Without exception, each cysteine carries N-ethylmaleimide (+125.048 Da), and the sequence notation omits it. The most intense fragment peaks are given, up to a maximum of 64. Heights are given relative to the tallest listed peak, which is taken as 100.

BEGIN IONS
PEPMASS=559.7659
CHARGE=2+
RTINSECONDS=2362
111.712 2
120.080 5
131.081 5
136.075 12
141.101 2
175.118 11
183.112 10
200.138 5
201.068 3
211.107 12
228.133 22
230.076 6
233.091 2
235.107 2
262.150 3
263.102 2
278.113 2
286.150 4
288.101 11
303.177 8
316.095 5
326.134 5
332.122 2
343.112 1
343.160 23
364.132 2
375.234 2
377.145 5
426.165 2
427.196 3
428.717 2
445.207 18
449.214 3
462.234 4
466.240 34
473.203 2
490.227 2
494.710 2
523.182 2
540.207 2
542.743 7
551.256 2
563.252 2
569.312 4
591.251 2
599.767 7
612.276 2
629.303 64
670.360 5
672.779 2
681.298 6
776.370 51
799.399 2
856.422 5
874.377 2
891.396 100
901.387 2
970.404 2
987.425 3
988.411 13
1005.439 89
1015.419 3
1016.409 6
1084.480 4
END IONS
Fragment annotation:
175.118: y_1
303.177: y_2
466.240: y_3
629.303: y_4
776.370: y_5
891.396: y_6
1005.439: y_7
228.133: b_2
343.160: b_3
490.227: b_4
286.150: y_2-NH3
449.214: y_3-NH3
612.276: y_4-NH3
874.377: y_6-NH3
987.425: y_7-H2O
988.411: y_7-NH3
494.710: y_7-NH3(2+)
211.107: b_2-NH3
326.134: b_3-NH3
473.203: b_4-NH3
200.138: a_2
462.234: a_4
551.256: p-NH3(2+)
230.076: int(ND)
235.107: int(DF-CO)
263.102: int(DF)
377.145: int(NDF)
426.165: int(DFY)
540.207: int(NDFY)
120.080: F immonium
136.075: Y immonium
Candidate peptides:
1) INDFYYQR, very strong
PTMs: none; Monoisotopic mass: 1117.5193 Da; Backbone bonds with an ion: 7 of 7; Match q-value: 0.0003; Measured neutral mass: 1117.517 Da
Likely co-fragmented peptide: SCYNCGETGHISR/3 at m/z 559.56, with y_2 262.150, b_2 316.095, y_3 375.234, y_5 569.312, y_6 670.360, y_7 799.399, y_8 856.422, y_9 1084.480

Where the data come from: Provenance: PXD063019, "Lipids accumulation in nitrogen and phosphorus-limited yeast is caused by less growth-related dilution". The study's record names Yarrowia lipolytica and Rhodotorula toruloides. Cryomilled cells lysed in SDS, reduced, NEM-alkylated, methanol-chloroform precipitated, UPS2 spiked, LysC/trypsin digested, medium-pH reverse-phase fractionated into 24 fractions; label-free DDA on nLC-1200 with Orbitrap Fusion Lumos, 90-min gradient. Recorded for this sample: strain: IFO0880; material: cells; method: label-free data-dependent acquisition, Orbitrap Fusion Lumos. Protease used: trypsin. Precursor fragmentation: HCD.